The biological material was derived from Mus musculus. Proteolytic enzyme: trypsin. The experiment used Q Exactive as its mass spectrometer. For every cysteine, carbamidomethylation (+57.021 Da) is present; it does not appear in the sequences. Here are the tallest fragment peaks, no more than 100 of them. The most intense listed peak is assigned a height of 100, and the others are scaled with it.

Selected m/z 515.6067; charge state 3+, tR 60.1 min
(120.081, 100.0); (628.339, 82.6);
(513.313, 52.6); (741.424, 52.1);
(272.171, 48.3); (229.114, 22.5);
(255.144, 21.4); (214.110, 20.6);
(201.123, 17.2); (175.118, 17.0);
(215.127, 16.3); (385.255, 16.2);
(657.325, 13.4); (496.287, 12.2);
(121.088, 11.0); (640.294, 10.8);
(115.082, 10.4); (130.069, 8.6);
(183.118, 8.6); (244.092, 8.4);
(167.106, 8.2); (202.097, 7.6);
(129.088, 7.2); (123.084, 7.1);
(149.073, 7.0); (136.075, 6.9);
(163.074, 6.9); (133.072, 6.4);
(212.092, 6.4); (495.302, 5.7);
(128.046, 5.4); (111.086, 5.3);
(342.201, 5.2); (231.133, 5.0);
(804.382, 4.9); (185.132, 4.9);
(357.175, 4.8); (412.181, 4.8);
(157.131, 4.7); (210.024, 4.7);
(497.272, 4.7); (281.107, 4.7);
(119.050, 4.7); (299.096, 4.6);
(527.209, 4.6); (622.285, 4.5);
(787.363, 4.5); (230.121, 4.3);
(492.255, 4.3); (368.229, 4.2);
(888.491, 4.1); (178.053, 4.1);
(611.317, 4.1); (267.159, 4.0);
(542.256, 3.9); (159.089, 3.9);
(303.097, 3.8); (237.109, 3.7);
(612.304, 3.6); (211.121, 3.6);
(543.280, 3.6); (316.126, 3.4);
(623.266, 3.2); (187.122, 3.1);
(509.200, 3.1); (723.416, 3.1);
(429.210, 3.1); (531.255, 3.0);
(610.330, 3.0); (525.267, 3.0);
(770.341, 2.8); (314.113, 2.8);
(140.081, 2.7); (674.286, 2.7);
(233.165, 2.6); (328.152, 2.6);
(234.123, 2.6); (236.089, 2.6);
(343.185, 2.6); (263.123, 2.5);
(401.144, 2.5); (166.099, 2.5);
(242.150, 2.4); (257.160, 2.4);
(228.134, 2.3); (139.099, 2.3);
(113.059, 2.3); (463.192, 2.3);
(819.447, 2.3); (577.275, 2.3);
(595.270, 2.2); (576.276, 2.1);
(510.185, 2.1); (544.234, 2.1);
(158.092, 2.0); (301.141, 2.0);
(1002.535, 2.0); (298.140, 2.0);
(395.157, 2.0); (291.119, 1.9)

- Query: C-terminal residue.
  That is arginine (R).

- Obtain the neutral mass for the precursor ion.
  1543.798 Da. Working: subtract the proton mass 1.00728 from the m/z, then multiply by 3.

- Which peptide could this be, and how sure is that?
  LDLSNNFLDQLPR (99%)

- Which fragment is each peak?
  {"y1": 175.118, "y2": 272.171, "y3": 385.255, "y4": 513.313, "y4++": 257.160, "y5": 628.339, "y6": 741.424, "y7": 888.491, "y8": 1002.535, "b3": 342.201, "b5": 543.280, "b7": 804.382, "y1-NH3": 158.092, "y2-NH3": 255.144, "y3-NH3": 368.229, "y4-H2O": 495.302, "y4-NH3": 496.287, "y5-H2O": 610.330, "y5-NH3": 611.317, "y6-H2O": 723.416, "b5-H2O": 525.267, "b6-NH3": 640.294, "b7-NH3": 787.363, "a2": 201.123, "internal QL": 242.150, "internal DQ": 244.092, "internal SNN": 316.126, "internal LDQ": 357.175, "internal LSNN": 429.210, "internal SNNF": 463.192, "immonium F": 120.081}

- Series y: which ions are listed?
  y1, y2, y3, y4, y5, y6, y7 and y8.

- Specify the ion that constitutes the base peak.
  For m/z 120.081, the assignment is immonium F: the immonium ion of phenylalanine.